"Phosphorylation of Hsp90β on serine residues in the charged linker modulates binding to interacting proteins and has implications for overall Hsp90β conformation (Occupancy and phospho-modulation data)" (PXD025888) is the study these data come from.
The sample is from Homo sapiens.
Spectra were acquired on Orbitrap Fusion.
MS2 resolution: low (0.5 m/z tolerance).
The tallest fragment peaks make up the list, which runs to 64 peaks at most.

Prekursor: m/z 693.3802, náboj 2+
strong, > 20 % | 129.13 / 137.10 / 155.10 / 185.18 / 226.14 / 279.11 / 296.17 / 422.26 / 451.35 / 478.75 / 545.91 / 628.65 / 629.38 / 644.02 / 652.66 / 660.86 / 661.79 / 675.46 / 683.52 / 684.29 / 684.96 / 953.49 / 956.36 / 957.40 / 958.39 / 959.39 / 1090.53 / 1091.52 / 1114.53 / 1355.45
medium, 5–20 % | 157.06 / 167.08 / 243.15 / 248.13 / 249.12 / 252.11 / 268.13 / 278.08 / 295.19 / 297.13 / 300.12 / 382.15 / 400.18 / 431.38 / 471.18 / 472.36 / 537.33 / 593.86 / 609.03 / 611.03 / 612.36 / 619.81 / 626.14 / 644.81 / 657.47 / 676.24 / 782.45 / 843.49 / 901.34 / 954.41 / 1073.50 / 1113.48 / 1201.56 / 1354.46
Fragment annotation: y1-H2O (167.08) | y1 (185.18) | a2 (268.13) | b2-H2O (278.08) | b2-NH3 (279.11) | y2-H2O (295.19) | b2 (296.17) | b8^2+ (431.38) | y10^2+ (545.91) | y5 (612.36) | y6 (683.52) | p-H2O^2+ (684.29) | y7 (782.45) | b8-H2O (843.49) | y9 (953.49) | y9 M+1 (954.41) | b9-H2O (956.36) | b10 (1073.50) | y10 (1090.53) | y10 M+1 (1091.52) | b11 (1201.56)
Suggested sequence: ER(+10)HGNVASLVQR(+10)
P(correct): 0.99
Next best: none
Precursor mass error: +1.5 ppm | Share of listed intensity explained: 34% | Bond coverage: 8 of 11 | Protein: CD2-associated protein (CD2AP, Q9Y5K6) | Location: 73-84 | Organism: Homo sapiens | Neutral mass: 1384.746 Da